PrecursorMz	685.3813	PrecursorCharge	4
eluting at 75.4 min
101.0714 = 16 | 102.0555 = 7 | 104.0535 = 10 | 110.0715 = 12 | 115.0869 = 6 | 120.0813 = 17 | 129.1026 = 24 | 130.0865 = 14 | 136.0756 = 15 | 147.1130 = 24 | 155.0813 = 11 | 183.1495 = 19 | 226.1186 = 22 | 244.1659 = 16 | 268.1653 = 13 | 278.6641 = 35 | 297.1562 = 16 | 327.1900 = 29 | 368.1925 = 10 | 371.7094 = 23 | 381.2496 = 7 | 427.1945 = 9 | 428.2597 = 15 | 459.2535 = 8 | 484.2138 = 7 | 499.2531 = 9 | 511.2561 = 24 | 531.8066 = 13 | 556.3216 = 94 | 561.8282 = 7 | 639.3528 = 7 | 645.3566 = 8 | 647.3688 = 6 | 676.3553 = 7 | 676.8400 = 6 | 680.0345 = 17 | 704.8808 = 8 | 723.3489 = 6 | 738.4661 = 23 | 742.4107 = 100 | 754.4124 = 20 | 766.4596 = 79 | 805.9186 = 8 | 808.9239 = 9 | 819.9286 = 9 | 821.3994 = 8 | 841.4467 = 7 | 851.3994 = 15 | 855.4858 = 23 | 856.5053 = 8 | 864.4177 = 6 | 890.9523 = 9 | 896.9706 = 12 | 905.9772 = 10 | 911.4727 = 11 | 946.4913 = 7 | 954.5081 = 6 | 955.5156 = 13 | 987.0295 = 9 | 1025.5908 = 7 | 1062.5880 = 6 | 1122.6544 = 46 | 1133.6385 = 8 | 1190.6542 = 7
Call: RATVQPLPQAAGPSNQPGLLPSVSQPK [0.99]
Mods: none
Formula: C120H200N36O37
Calculated mass: 2737.4875 Da
Mass error: +3.1 ppm
Matched intensity: 69%
Backbone bonds with an ion: 15 of 26
Species: Mus musculus
Measured neutral mass: 2737.496 Da
Assigned peaks: {"147.1130": "y1", "244.1659": "y2", "459.2535": "y4", "645.3566": "y6", "742.4107": "y7", "371.7094": "y7++", "855.4858": "y8", "1025.5908": "y10", "1122.6544": "y11", "561.8282": "y11++", "987.0295": "y20++", "428.2597": "b4", "556.3216": "b5", "278.6641": "b5++", "327.1900": "b6++", "766.4596": "b7", "1062.5880": "b10", "531.8066": "b10++", "1133.6385": "b11", "1190.6542": "b12", "808.9239": "b16++", "129.1026": "y1-H2O", "130.0865": "y1-NH3", "738.4661": "a7", "155.0813": "GP internal", "226.1186": "QP internal", "268.1653": "PGL internal", "297.1562": "PQA internal", "368.1925": "PQAA internal", "381.2496": "PGLL internal", "427.1945": "PSNQ internal", "499.2531": "PSVSQ internal", "101.0714": "Q immonium"}

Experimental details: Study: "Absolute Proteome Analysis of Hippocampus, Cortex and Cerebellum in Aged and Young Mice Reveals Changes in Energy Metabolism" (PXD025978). The sample comes from Mus musculus. Experimental condition: strain: C57BL/10J; extract: SDS lysate, MED FASP LysC and trypsin digest. Protein cleavage by trypsin. Fragment spectra were generated by HCD and measured on Q Exactive HF.